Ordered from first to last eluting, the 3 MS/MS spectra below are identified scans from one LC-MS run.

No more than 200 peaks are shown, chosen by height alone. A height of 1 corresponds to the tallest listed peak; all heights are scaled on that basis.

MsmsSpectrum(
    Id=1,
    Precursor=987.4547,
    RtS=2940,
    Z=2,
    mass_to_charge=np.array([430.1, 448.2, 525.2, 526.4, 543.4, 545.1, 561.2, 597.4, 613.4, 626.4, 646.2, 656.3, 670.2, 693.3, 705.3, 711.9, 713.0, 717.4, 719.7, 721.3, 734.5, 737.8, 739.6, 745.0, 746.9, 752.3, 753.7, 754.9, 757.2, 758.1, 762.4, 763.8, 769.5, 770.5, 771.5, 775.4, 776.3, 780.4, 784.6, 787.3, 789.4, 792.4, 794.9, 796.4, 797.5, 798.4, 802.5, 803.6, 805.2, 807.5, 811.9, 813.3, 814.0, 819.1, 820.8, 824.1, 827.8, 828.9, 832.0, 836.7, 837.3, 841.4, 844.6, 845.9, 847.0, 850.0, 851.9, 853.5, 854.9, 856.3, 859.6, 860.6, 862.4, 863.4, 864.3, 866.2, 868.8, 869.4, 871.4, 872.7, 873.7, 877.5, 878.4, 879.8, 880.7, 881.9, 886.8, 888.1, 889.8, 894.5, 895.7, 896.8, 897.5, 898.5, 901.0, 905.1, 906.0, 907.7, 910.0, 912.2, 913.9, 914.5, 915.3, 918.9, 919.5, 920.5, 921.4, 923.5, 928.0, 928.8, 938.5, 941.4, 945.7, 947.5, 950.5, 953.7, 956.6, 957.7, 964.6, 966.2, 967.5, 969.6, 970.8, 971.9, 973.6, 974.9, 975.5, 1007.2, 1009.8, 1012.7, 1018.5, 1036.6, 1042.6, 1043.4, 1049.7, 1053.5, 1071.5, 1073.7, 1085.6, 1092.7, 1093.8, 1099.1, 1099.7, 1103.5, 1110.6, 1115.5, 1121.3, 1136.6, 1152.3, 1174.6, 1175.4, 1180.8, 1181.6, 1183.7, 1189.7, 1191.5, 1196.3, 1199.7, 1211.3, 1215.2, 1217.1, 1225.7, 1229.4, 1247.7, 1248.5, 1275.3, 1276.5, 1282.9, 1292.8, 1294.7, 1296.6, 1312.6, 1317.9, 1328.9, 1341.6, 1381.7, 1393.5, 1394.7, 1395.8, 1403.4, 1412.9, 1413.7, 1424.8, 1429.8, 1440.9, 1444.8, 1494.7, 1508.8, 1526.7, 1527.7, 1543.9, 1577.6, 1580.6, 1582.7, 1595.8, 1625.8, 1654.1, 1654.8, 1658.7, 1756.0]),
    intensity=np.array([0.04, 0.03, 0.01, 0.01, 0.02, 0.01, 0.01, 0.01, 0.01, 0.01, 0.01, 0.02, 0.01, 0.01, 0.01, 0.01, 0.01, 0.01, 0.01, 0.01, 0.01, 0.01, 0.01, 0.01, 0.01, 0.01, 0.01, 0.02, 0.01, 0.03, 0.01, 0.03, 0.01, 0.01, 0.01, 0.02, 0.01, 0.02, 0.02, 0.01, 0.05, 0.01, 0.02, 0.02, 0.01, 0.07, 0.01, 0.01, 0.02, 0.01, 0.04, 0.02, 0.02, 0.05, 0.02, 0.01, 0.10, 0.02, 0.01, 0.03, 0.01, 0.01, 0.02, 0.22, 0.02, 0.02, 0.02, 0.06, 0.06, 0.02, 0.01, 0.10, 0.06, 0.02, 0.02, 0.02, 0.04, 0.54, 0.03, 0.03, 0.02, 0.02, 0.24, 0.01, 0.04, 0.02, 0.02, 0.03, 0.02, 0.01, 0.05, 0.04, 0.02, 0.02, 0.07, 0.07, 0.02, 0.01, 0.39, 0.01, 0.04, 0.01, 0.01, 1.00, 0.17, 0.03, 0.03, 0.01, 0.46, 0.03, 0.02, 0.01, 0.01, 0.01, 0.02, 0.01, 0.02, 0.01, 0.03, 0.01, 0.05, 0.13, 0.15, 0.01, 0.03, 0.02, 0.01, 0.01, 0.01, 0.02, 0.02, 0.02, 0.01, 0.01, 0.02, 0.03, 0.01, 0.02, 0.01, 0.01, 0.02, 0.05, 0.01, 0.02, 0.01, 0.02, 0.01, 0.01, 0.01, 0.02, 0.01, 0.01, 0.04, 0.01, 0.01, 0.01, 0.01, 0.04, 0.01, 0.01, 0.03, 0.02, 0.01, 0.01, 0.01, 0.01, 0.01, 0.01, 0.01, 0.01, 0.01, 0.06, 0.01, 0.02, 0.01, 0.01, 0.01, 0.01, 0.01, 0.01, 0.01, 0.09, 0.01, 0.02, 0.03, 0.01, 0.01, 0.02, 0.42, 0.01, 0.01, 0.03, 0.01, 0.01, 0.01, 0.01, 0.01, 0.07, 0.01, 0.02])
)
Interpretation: DVSENTEYDKMTIQTVT
Chance of being right: 99%
Other possibilities: none close
Mass error: +0.7 ppm
Matched intensity: 29%
Order not fixed by the main ion series: D1-V2, S3-T6, K10-M11, Q14-T15
Assigned peaks:
448.2,y_4
543.4,y_5-H2O
827.8,b_14 2+ or y_14-H2O 2+
869.4,b_15-H2O 2+
878.4,b_15 2+
880.7,y_15 2+
928.0,b_16 2+
938.5,b_8
1053.5,b_9
1199.7,y_10
1312.6,b_11
1328.9,y_11
1413.7,b_12
1508.8,b_13-H2O
1526.7,b_13
1527.7,b_13 iso1
1756.0,b_15

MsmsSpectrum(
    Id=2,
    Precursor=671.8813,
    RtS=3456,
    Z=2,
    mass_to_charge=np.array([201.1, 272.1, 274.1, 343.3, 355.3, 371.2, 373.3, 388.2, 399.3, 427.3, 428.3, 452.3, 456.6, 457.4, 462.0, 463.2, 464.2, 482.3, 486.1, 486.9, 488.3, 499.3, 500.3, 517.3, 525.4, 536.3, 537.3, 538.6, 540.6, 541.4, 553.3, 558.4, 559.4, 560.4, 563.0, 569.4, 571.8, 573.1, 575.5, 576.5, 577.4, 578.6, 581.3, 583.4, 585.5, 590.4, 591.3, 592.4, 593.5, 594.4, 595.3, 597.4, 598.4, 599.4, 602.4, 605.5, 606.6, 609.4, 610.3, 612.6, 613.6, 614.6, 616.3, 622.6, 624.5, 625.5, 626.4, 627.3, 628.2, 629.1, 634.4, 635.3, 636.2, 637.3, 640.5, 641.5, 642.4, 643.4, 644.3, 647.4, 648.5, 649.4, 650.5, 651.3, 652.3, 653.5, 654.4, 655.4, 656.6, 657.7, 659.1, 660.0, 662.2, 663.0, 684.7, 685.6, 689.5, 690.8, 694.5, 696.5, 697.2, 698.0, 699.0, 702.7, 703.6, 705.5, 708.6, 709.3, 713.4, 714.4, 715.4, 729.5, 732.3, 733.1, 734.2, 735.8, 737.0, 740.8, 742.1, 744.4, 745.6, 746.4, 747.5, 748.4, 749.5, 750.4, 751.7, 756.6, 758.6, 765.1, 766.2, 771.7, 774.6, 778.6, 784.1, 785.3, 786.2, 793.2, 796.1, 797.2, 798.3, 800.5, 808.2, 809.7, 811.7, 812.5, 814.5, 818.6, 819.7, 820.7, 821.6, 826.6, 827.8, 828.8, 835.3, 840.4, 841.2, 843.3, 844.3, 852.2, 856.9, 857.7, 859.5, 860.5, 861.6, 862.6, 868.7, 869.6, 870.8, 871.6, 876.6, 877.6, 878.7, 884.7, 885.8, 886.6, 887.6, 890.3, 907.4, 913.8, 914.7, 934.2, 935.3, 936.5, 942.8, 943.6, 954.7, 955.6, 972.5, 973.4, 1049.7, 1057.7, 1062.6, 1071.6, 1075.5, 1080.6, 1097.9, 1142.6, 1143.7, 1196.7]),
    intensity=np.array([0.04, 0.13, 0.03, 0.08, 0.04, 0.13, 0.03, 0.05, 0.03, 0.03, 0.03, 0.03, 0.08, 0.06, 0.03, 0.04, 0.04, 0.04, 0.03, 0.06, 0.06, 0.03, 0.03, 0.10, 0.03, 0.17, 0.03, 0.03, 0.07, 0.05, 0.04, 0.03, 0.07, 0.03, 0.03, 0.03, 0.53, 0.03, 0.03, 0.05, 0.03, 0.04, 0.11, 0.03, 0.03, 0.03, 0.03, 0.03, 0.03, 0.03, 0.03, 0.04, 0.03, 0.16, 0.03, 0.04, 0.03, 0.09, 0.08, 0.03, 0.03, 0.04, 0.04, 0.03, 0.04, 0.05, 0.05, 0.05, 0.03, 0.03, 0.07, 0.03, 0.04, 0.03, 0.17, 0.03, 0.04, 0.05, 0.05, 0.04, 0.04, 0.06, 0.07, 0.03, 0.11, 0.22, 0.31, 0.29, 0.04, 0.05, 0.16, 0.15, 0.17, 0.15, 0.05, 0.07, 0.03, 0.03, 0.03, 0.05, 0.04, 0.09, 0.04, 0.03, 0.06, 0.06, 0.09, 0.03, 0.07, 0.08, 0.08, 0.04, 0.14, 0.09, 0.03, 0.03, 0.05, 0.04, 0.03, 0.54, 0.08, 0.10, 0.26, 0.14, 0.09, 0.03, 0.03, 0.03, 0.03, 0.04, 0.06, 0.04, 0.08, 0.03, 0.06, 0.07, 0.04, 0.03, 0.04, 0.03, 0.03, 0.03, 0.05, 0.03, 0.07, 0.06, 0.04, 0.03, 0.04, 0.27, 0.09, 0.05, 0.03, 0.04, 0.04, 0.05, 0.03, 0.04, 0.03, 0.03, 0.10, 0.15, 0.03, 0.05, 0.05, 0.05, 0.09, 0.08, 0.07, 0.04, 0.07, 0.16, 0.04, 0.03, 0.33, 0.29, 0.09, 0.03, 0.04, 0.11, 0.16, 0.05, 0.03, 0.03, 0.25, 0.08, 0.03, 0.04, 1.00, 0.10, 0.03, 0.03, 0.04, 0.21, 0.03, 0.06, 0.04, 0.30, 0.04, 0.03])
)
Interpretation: TVAVN(+0.98)LAGVEGALK
Chance of being right: 99%
Other possibilities: none close
Mass error: -1.7 ppm
Matched intensity: 28%
Order not fixed by the main ion series: T1-V2, A7-V9, G11-L13
Assigned peaks:
272.1,b_3
343.3,a_4
371.2,b_4
388.2,y_4
517.3,y_5
536.3,y_11 2+
571.8,y_12 2+
581.3,b_6-H2O
599.4,b_6
652.3,b_7-H2O
653.5,b_7-NH3
744.4,y_8
745.6,y_8 iso1
857.7,y_9
972.5,y_10
973.4,y_10 iso1
1071.6,y_11
1142.6,y_12
1143.7,y_12 iso1
1196.7,b_13

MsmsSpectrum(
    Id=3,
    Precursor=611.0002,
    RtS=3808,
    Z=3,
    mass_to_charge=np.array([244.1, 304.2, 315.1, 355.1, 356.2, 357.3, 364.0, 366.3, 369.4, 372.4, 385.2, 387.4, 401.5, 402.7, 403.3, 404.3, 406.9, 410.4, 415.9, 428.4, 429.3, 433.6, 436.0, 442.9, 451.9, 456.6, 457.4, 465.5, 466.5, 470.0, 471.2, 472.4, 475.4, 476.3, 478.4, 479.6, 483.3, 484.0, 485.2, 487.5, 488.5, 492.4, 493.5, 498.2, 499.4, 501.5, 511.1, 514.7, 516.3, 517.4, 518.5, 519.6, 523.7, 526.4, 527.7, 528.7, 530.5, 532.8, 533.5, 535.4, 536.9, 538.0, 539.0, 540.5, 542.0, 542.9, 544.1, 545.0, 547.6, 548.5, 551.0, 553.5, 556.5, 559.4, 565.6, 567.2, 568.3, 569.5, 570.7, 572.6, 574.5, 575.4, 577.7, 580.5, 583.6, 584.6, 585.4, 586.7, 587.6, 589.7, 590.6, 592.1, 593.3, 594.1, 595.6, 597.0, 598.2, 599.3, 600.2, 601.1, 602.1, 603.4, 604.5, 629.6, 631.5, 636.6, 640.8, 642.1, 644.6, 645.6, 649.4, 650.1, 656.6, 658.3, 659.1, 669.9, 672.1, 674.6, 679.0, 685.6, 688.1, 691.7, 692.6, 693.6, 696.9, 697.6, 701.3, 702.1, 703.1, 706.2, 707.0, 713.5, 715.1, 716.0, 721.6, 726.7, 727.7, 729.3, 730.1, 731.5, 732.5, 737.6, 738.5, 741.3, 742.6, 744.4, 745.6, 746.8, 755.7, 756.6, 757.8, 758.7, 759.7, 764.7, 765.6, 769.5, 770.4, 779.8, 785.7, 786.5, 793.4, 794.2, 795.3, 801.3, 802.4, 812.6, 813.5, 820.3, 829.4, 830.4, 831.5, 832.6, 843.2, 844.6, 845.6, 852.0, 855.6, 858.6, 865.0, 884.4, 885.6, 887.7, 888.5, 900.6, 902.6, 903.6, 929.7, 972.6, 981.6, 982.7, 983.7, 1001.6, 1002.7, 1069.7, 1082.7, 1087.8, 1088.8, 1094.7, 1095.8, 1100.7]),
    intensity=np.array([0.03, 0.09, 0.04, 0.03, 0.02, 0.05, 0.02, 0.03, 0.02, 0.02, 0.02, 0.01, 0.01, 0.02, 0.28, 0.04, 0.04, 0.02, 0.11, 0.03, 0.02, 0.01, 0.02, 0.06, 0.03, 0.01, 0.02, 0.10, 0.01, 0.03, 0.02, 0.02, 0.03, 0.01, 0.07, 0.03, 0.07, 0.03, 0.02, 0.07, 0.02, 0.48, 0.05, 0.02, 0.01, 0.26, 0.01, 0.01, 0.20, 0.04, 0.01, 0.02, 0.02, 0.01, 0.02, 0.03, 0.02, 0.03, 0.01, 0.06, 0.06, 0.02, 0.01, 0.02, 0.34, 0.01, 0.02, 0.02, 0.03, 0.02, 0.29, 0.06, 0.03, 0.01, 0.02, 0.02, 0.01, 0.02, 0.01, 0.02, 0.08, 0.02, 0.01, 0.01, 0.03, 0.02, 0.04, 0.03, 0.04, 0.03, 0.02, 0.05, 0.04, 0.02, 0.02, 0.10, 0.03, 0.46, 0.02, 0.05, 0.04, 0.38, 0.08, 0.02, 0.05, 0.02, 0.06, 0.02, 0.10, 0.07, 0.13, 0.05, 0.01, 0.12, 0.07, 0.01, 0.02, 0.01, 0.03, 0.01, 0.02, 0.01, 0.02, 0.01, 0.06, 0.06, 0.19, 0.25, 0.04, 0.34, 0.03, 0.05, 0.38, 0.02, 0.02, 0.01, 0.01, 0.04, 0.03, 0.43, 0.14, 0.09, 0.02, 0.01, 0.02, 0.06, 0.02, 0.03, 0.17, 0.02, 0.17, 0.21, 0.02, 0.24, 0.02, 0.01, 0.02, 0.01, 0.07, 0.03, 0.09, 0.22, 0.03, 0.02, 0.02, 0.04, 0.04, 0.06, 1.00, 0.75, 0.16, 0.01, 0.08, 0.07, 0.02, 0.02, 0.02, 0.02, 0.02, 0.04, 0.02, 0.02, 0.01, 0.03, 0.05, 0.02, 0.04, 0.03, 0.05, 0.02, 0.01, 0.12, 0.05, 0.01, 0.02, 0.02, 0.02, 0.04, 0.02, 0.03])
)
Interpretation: KN(+0.98)GATGTIGTVVQSLVER
Chance of being right: 95%
Other possibilities: none close
Mass error: -3.2 ppm
Matched intensity: 45%
Order not fixed by the main ion series: K1-N2, G3-I8, G9-T10
Assigned peaks:
244.1,b_2
304.2,y_2
403.3,y_3
404.3,y_3 iso1
415.9,y_7 2+
465.5,y_8 2+
492.4,b_11-H2O 2+
501.5,b_11 2+
542.0,b_12-H2O 2+
551.0,b_12 2+
585.4,y_5-H2O
603.4,y_5
604.5,y_5 iso1
649.4,b_14-H2O 2+
658.3,b_14 2+
706.2,b_15-H2O 2+
715.1,b_15 2+
731.5,y_6
732.5,y_6 iso1
744.4,b_8
745.6,b_8 iso1
755.7,b_16-H2O 2+
764.7,b_16 2+
829.4,b_17 2+
843.2,y_17-H2O 2+
902.6,b_10
903.6,b_10 iso1
1001.6,b_11
1002.7,b_11 iso1
1100.7,b_12

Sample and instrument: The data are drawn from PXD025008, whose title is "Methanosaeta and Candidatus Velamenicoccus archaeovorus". Metaproteomics of a methanogenic limonene-degrading enrichment culture containing Methanosaeta and the Omnitrophica (OP3) epibiont Candidatus Velamenicoccus archaeovorus, to study its predatory metabolism. Two replicate cultures were split by differential centrifugation into three cell fractions (10kS cells, 100S aggregates, 100S cells), each separated by SDS-PAGE into 10 gel slices. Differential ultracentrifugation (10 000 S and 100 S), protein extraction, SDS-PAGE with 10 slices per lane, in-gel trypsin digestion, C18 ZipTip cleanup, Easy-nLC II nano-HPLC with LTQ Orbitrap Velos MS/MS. Sample conditions: run type: fraction series; organism: Methanosaeta and Candidatus Velamenicoccus archaeovorus (enrichment culture); material: cells; medium: methanogenic medium with limonene as carbon source; fraction: gel slice 10. enzyme=trypsin. Tandem mass spectra were obtained on LTQ Orbitrap Velos by means of CID fragmentation. Fragment m/z values are accurate only to about 0.5.